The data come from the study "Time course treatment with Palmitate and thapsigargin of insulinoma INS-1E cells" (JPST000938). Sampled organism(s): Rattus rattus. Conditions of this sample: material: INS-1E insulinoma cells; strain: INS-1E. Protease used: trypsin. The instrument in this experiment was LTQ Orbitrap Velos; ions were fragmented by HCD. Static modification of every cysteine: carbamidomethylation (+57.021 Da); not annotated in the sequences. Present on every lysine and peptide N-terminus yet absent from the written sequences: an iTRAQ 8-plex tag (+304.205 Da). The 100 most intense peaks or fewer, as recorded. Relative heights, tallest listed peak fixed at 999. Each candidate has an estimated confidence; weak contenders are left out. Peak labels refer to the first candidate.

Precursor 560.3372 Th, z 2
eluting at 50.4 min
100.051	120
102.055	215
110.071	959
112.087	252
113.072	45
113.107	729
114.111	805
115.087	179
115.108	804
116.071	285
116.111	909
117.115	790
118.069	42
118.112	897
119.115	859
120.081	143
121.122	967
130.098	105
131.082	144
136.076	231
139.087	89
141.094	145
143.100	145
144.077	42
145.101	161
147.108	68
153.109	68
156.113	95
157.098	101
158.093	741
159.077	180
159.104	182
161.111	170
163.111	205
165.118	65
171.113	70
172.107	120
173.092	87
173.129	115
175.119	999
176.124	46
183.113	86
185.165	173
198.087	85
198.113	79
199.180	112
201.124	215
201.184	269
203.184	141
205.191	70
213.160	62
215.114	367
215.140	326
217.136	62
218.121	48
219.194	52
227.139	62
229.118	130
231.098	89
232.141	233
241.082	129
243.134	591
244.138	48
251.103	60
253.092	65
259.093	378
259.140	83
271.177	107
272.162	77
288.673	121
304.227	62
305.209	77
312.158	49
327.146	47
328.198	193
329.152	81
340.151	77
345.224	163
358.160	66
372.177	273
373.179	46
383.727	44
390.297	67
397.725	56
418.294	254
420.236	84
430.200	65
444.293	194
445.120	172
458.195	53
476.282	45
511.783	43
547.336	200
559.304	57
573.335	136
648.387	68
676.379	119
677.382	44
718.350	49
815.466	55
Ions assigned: 175.119 -> y1, 232.141 -> y2, 345.224 -> y3, 444.293 -> y4, 573.335 -> y5, 418.294 -> b1, 547.336 -> b2, 676.379 -> b3, 158.093 -> y1-NH3, 215.114 -> y2-NH3, 328.198 -> y3-NH3, 390.297 -> a1, 648.387 -> a3, 340.151 -> internal EEV-H2O, 358.160 -> internal EEV, 102.055 -> imm(E), 112.087 -> imm(R-NH3), 305.209 -> cleaved tag, 113.107 -> reporter, 114.111 -> reporter, 115.108 -> reporter, 116.111 -> reporter, 117.115 -> reporter, 118.112 -> reporter, 119.115 -> reporter, 121.122 -> reporter, 176.124 -> y1+i, 677.382 -> b3+i
Top hit: LEEVLGR
Match probability: 99%
Mods: only the fixed ones | Elemental formula: C42[13C]7H86N13[15N]O15 | Theoretical neutral mass: 1118.6602 Da | Backbone bonds with an ion: 6 of 6 | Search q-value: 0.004 | Measured neutral mass: 1118.660 Da | Order taken from the database: none